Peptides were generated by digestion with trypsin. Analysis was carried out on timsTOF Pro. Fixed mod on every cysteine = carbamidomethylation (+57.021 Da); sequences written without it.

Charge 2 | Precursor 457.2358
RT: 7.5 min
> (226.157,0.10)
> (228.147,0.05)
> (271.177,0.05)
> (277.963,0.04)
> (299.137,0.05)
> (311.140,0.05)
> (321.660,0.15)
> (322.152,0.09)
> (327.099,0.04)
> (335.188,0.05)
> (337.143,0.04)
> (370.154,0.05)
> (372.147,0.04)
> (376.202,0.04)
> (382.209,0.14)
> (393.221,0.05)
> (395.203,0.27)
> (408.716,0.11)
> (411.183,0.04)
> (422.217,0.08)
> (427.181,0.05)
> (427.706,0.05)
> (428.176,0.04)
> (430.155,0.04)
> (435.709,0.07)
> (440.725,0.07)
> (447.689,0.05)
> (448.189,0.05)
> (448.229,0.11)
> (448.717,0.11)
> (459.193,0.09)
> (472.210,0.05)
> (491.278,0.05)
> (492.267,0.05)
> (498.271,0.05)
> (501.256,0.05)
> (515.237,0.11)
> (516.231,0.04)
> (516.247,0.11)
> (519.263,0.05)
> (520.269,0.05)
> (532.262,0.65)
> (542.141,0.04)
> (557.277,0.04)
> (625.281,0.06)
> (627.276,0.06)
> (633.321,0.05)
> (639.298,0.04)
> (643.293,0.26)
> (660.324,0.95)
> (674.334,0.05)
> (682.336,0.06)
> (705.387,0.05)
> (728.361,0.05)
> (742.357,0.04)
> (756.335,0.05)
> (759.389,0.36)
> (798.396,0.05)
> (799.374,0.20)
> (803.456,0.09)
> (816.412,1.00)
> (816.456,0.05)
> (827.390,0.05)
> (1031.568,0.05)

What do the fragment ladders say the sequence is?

With a charge of 2+, the precursor at m/z 457.2358 amounts to 912.457 Da as a neutral molecule.

y-ion ladder, read starting at the C-terminus, from H2O plus a proton (19.018):
y? 395.203: +376.185 = a gap that this step does not resolve
y? 532.262: +137.059 = H
y? 660.324: +128.062 = Q
y? 759.389: +99.065 = V
y? 816.412: +57.023 = G
MH+ exceeds the last y ion by 97.05, corresponding to P

b ladder from the N-terminus, baseline proton = 1.007:
b? 382.209: +381.202 = a gap that this step does not resolve
b? 519.263: +137.054 = H
b? 682.336: +163.073 = Y
Going from the last b ion to the whole peptide (MH+ minus water): 213.12 = a gap that fits G + R, or N + V (order open)

Partial sequence: PGVQHY<213.12>.

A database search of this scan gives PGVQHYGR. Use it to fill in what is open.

The gap of 213.12 is GR, calculated 213.123.
Peptide mass: 912.457 Da (calculated).

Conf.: 99%
Assigned peaks:
226.157	a3
322.152	y5-NH3²⁺
382.209	b4
395.203	y3
408.716	y7²⁺
422.217	internal GVQH
448.229	parent-H2O²⁺
448.717	parent-NH3²⁺
501.256	b5-H2O
515.237	y4-NH3
519.263	b5
532.262	y4
643.293	y5-NH3
660.324	y5
682.336	b6
742.357	y6-NH3
759.389	y6
799.374	y7-NH3
816.412	y7